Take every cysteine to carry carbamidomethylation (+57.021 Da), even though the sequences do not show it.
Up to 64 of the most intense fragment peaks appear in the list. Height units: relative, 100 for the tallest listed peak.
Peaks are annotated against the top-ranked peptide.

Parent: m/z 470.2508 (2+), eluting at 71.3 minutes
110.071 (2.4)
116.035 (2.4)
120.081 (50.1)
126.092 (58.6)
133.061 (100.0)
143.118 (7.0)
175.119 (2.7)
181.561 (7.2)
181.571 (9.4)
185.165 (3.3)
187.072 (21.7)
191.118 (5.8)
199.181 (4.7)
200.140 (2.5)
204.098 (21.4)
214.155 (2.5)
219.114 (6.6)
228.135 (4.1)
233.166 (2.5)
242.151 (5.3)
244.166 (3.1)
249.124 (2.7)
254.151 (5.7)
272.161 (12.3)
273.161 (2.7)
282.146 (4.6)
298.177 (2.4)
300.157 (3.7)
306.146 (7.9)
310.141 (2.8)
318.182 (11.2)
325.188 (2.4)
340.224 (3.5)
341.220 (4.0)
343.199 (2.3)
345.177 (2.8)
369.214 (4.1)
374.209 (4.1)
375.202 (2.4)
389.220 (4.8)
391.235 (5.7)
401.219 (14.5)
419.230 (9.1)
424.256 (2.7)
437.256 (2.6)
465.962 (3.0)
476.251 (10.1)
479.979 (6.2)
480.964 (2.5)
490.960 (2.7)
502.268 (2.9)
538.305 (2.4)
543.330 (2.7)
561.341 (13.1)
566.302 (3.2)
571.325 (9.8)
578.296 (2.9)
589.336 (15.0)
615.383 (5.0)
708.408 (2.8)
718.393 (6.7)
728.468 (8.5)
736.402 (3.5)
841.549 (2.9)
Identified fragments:
y1+ +N	133.061
y2+ +A	204.098
b2+ +K(+42.01)T	272.161
b3+ +F	419.230
b4+ +G	476.251
b5+ +L	589.336
b6+ +F	736.402
y1-NH3+	116.035
y2-NH3+	187.072
b2-H2O+	254.151
b3-H2O+	401.219
b5-H2O+	571.325
b6-H2O+	718.393
a1+	143.118
a2+	244.166
a3+	391.235
a5+	561.341
a6+	708.408
int FA-CO	191.118
int FA	219.114
int TF	249.124
int TFG	306.146
int FGL	318.182
int GLFA	389.220
immonium F	120.081
immonium K(ac)-NH3	126.092
Best candidate: K(+42.01)TFGLFAN
Confidence: secure, 99%
Formula: C45H66N10O12; Calculated mass: 938.4862 Da; Error: +0.9 ppm; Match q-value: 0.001; From protein: Isocitrate dehydrogenase [NAD] subunit 2, mitochondrial (IDH2, P28241); Location: 120-127; Organism: Saccharomyces cerevisiae; Precursor neutral mass: 938.487 Da

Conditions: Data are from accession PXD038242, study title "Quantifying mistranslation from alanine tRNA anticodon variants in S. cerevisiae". Sample from Saccharomyces cerevisiae. Protease: trypsin. Measured on Orbitrap Eclipse (HCD).